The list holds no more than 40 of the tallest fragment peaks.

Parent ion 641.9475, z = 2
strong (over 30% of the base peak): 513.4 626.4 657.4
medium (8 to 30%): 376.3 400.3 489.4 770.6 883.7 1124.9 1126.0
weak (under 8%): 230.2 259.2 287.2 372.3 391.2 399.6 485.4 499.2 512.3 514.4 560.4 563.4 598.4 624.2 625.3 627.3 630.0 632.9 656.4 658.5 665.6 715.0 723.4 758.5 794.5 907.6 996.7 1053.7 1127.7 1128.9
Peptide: (tmt)-GLLLPALK(tmt)
Match confidence: 99%
Also possible: none close
Chemical formula: C56[13C]8H113N11[15N]2O13; Matched intensity: 83%; Bond coverage: 7 of 7; Precursor neutral mass: 1281.880 Da; Residues the ladder does not order: none
Peaks accounted for: 259.2 a1, 287.2 b1, 372.3 a2, 376.3 y1, 400.3 b2, 485.4 a3, 489.4 y2, 513.4 b3, 514.4 b3 M+1, 560.4 y3, 598.4 a4, 626.4 b4, 627.3 b4 M+1, 632.9 parent-H2O^2, 657.4 y4, 658.5 y4 M+1, 723.4 b5, 770.6 y5, 794.5 b6, 883.7 y6, 907.6 b7, 996.7 y7

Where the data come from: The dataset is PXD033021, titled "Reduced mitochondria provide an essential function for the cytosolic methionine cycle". The sample under study is from Paratrimastix pyriformis. Conditions of this sample: material: cells; tmt channels: differential centrifugation subcellular fractions (LOPIT). Proteolysis was carried out with trypsin. MS/MS on Orbitrap Fusion, fragmentation by CID. The fragment scans are low resolution (about ±0.5 m/z).